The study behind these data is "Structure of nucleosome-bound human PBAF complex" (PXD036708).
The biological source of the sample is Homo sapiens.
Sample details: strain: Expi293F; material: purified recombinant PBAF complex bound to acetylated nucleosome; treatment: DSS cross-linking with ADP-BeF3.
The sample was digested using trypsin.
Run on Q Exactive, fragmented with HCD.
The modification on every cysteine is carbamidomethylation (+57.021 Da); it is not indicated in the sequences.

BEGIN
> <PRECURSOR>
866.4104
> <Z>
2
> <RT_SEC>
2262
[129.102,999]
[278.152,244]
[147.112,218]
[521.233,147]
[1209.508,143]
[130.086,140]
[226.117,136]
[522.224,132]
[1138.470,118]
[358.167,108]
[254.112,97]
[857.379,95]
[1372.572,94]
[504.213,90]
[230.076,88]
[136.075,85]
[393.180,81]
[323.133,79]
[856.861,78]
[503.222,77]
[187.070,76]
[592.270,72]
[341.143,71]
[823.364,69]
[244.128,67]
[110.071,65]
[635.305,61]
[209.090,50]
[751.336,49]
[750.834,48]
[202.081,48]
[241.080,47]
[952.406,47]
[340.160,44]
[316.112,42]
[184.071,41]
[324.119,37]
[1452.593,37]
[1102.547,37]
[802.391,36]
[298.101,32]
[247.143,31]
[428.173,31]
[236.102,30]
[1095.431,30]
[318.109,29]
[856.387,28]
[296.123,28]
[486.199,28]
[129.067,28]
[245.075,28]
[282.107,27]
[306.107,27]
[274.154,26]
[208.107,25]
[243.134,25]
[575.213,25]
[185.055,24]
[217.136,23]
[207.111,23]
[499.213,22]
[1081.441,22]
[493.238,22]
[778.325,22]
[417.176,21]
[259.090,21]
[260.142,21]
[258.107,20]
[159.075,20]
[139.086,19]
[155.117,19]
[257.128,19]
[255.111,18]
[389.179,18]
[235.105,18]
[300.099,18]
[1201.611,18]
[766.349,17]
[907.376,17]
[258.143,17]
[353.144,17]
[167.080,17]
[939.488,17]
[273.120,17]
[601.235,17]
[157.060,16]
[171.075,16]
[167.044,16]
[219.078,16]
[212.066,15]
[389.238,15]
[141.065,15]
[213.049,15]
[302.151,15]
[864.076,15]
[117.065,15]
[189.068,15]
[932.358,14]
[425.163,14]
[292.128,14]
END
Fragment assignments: 147.112 y1 +K, 389.238 y3 +LE, 939.488 y8, 1102.547 y9 +Y, 1201.611 y10 +V, 259.090 b2 +EE, 316.112 b3 +G, 907.376 b8, 129.102 y1-H2O, 130.086 y1-NH3, 258.143 y2-H2O, 241.080 b2-H2O, 298.101 b3-H2O, 110.071 Imm-H, 136.075 Imm-Y
Likeliest peptide: EEGSQVYNDAHILEK
Conf.: 0.90
Monoisotopic mass: 1730.8111 Da | Precursor mass error: -2.8 ppm | Explained intensity: 32% | Protein match: Protein polybromo-1 (PBRM1, Q86U86) | Location: 602-616 | Protein's organism: Homo sapiens | Neutral mass: 1730.806 Da | Specificity: one end was not made by the enzyme